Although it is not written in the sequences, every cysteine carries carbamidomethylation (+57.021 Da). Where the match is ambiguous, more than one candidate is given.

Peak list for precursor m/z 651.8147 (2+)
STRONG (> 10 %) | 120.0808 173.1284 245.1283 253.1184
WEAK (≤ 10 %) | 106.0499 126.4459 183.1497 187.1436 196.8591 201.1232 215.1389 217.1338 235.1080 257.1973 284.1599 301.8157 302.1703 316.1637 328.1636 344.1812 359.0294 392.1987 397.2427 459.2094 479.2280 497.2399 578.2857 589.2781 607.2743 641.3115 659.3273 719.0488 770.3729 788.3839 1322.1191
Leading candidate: TVTLEDFPFFS
Certainty: near certain
Elemental formula: C63H87N11O19; Mass error: -2.4 ppm; Intensity explained: 87%; Species: Sordaria macrospora; Precursor neutral mass: 1301.615 Da; Peptide ends: one end was not made by the enzyme; Order not shown by the fragments: T1-V2, L4-D6, P8-F9
What each peak is: 106.0499 = y1 | 120.0808 = imm. F | 173.1284 = a2 | 187.1436 = int. TL-CO | 201.1232 = b2 | 215.1389 = int. TL | 217.1338 = int. FP-CO | 235.1080 = y2-H2O | 245.1283 = int. FP | 253.1184 = y2 | 284.1599 = b3-H2O | 302.1703 = b3 | 344.1812 = int. TLE | 392.1987 = int. FPF | 397.2427 = b4-H2O | 459.2094 = int. TLED | 479.2280 = y4-H2O | 497.2399 = y4 | 641.3115 = b6-H2O | 659.3273 = b6 | 788.3839 = b7-H2O

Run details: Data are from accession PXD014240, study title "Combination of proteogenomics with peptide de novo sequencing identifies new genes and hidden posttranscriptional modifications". The sample derives from Sordaria macrospora. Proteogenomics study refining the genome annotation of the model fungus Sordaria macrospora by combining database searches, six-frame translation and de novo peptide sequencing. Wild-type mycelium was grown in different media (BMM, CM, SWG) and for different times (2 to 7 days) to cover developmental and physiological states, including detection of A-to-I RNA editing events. Mycelium ground in liquid nitrogen, buffer extraction, ethanol precipitation, trypsin or GluC digestion; fractionated peptides on Ultimate 3000 nanoLC with Q Exactive HF, or unfractionated on Orbitrap Fusion Lumos for label-free quantification and PRM; PEAKS searches. Sample details: strain: R19027 (wild type); genotype: wild type; genome: PRJNA391581; material: mycelium; time: 7 days; medium: BMM liquid medium; method: trypsin digestion, pH 8. The peptides result from digestion with trypsin.